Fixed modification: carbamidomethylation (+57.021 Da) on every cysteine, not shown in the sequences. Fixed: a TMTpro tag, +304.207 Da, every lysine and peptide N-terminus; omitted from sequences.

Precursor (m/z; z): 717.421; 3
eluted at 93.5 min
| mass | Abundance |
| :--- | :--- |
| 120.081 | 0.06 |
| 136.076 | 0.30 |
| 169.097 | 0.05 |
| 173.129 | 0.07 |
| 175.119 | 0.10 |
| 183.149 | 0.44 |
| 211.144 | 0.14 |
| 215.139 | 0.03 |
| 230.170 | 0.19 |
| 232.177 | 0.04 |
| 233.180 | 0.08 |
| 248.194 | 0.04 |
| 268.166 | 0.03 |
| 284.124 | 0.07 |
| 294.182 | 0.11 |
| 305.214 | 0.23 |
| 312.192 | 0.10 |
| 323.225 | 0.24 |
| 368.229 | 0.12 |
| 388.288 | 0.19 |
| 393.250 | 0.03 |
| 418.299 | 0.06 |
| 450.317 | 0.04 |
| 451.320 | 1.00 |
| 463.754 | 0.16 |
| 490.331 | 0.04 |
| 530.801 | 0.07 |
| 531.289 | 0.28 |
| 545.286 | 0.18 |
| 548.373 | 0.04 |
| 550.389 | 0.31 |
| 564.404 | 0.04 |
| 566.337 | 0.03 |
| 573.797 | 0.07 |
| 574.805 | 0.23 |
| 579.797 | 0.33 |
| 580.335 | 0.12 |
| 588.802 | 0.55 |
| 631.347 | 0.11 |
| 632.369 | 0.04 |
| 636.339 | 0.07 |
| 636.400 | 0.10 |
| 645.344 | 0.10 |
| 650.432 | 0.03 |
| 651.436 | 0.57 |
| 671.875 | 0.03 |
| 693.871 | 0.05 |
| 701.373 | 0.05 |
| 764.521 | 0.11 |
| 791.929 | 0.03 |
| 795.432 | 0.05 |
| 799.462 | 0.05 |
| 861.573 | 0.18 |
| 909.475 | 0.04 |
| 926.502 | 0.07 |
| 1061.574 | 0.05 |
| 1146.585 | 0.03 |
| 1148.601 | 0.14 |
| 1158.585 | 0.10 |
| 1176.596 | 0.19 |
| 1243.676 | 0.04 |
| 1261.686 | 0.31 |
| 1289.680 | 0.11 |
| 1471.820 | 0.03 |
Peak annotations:
451.32  y1 +K
550.39  y2 +V
651.44  y3 +T
764.52  y4 +I
861.57  y5 +P
926.50  b5
463.75  b5(2+)
545.29  b6(2+) +Y
1176.60  b7 +S
588.80  b7(2+)
1289.68  b8 +L
645.34  b8(2+)
693.87  b9(2+) +P
632.37  b3-17
795.43  b4-17
909.48  b5-17
1158.59  b7-18
579.80  b7-18(2+)
636.34  b8-18(2+)
791.93  b11-18(2+)
1148.60  a7
1261.69  a8
183.15  internal LP-28
211.14  internal LP
215.14  internal IT
294.18  internal PIT-18
312.19  internal PIT
136.08  imm(Y)
305.21  intact tag
Peptide call: RSTYNYSLPITVK, near certain
Formula: C86[13C]14H162N20[15N]4O27 | Explained intensity: 68% | Species: Mus musculus | Neutral mass: 2149.241 Da | Order taken from the database: R1-N5

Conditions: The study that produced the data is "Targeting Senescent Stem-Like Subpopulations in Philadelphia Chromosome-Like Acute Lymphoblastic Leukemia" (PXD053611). The sample comes from Mus musculus. Sample details: run type: fraction series; material: leukemia cells from xenograft; health: CRLF2-rearranged Ph-like B-cell acute lymphoblastic leukemia; treatment: ruxolitinib in vivo; extract: TiO2 phosphopeptide enrichment; mixed channels: ruxolitinib 0, 3, 7, 28, 56 days in two xenograft models; fraction: 16. The digesting enzyme was trypsin. Instrument: Q Exactive HF, HCD.